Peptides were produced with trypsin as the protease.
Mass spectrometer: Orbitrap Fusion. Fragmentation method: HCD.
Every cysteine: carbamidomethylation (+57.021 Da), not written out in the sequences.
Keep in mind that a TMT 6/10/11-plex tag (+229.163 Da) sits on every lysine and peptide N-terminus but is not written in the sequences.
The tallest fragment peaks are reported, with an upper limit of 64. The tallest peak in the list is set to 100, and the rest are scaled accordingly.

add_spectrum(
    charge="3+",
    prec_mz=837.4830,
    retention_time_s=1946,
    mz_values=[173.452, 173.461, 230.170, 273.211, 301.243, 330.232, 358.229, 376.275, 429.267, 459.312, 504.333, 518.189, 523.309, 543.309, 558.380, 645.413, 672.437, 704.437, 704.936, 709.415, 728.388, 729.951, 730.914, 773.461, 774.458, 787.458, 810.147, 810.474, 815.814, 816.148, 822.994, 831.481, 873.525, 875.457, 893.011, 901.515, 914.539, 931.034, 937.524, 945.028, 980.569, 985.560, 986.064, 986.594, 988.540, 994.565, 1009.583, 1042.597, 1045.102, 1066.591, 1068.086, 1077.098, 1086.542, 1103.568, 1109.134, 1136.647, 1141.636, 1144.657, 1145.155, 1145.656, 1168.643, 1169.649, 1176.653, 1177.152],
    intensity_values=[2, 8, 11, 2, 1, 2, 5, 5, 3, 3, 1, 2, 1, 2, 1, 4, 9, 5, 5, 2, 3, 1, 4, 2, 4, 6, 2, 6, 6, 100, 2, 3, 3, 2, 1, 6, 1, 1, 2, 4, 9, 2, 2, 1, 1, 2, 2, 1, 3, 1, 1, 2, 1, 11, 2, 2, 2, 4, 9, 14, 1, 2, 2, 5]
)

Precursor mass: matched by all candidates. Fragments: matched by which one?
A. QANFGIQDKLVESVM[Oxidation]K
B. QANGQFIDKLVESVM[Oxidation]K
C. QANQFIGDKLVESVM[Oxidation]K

(B)

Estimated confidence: 99%
Marked peaks:
230.170: whole tag
330.232: a1
358.229: b1
376.275: y1
429.267: b2
459.312: y2-CH4SO
523.309: y2
543.309: b3
558.380: y3-CH4SO
645.413: y4-CH4SO
672.437: y8-CH4SO^2
704.437: y8^2
704.936: y8^2 13C
709.415: y4
728.388: b5
730.914: b9^2
774.458: y5-CH4SO
787.458: b10^2
816.148: parent-CH4SO^3
831.481: parent-H2O^3
873.525: y6-CH4SO
875.457: b6
901.515: b12^2
937.524: y6
945.028: b13^2
985.560: b14-H2O^2
986.064: b14-H2O^2 13C
988.540: b7
994.565: b14^2
1045.102: y15-CH4SO^2
1068.086: b15^2
1077.098: y15^2
1086.542: b8-NH3
1103.568: b8